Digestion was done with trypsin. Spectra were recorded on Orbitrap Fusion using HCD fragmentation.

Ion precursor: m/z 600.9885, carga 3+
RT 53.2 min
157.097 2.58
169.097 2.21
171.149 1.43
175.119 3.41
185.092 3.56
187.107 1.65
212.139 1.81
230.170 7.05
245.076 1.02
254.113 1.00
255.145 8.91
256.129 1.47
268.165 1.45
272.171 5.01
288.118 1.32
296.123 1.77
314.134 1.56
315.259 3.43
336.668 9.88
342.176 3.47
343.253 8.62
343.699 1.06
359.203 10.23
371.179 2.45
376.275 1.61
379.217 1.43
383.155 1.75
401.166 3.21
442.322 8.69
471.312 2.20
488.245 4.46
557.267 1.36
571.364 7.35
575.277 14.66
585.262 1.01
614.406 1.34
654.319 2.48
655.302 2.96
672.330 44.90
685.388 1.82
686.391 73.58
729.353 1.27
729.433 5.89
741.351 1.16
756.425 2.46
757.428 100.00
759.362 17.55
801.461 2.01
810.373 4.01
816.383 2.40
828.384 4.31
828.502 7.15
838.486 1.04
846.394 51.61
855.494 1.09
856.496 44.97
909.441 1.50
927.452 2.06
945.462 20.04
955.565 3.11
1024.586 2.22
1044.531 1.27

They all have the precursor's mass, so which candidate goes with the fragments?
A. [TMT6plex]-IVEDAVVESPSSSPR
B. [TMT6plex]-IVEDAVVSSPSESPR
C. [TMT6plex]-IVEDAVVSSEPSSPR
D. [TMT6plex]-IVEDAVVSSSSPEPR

Select B ([TMT6plex]-IVEDAVVSSPSESPR). How many b and y ions match? 13 for A, 18 for B, 16 for C and 15 for D.

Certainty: very high
Fragment matches: 175.119 y1 +R | 272.171 y2 +P | 359.203 y3 +S | 488.245 y4 +E | 575.277 y5 +S | 672.330 y6 +P | 336.668 y6(2+) | 759.362 y7 +S | 846.394 y8 +S | 945.462 y9 +V | 1044.531 y10 +V | 343.253 b1 +[TMT6plex]-I | 442.322 b2 +V | 571.364 b3 +E | 686.391 b4 +D | 757.428 b5 +A | 856.496 b6 +V | 955.565 b7 +V | 255.145 y2-NH3 | 342.176 y3-NH3 | 557.267 y5-H2O | 654.319 y6-H2O | 655.302 y6-NH3 | 741.351 y7-H2O | 371.179 y7-H2O(2+) | 828.384 y8-H2O | 927.452 y9-H2O | 838.486 b6-H2O | 1024.586 b8-H2O | 315.259 a1 | 729.433 a5 | 828.502 a6 | 157.097 SP-CO internal | 169.097 VS-H2O internal | 185.092 SP internal | 187.107 VS internal | 245.076 ED internal | 296.123 PSE-H2O internal | 314.134 PSE internal | 401.166 SPSE internal | 230.170 whole tag